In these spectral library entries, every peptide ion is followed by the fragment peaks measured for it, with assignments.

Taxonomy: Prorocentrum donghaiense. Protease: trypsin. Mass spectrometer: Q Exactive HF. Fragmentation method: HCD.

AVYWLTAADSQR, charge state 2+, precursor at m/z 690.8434
```
120.081 | 3%,
129.102 | 3%,
130.065 | 1%,
132.081 | 3%,
136.076 | 100% "immonium Y",
143.118 | 27% "a2+",
155.081 | 2%,
158.092 | 1% "y1-NH3+",
159.092 | 35% "immonium W",
171.113 | 27% "b2+",
175.119 | 16% "y1+",
183.076 | 1%,
183.148 | 4%,
187.086 | 4%,
191.081 | 17%,
200.102 | 3%,
211.143 | 3%,
213.158 | 2%,
215.138 | 3% "int. LT",
216.097 | 1% "int. SQ",
239.175 | 1%,
255.148 | 2%,
261.159 | 1%,
270.108 | 2%,
272.176 | 8% "int. WL-CO",
283.142 | 2%,
284.199 | 2%,
286.150 | 3% "y2-NH3+",
289.154 | 9%,
300.169 | 4% "int. WL",
304.375 | 3%,
312.169 | 1%,
322.154 | 24% "int. YW-CO",
334.175 | 27% "b3+",
350.149 | 27% "int. YW",
371.206 | 3%,
390.209 | 33% "y3+",
402.237 | 3%,
421.186 | 2%,
449.219 | 1% "int. VYW",
463.232 | 4% "int. YWL",
492.261 | 6% "a4+",
505.236 | 11% "y4+",
520.255 | 9% "b4+",
534.269 | 1%,
576.272 | 17% "y5+",
633.341 | 2% "b5+",
647.311 | 28% "y6+",
674.364 | 3%,
704.333 | 3%,
730.346 | 3% "y7-H2O+",
731.331 | 1% "y7-NH3+",
748.357 | 70% "y7+",
748.512 | 2%,
787.443 | 4%,
843.430 | 6% "y8-H2O+",
858.485 | 3%,
861.441 | 51% "y8+",
861.632 | 1%,
970.530 | 5%,
1029.517 | 1% "y9-H2O+",
1047.520 | 24% "y9+",
1180.653 | 3%,
1210.594 | 9% "y10+"
```
How sure: highly likely, 90%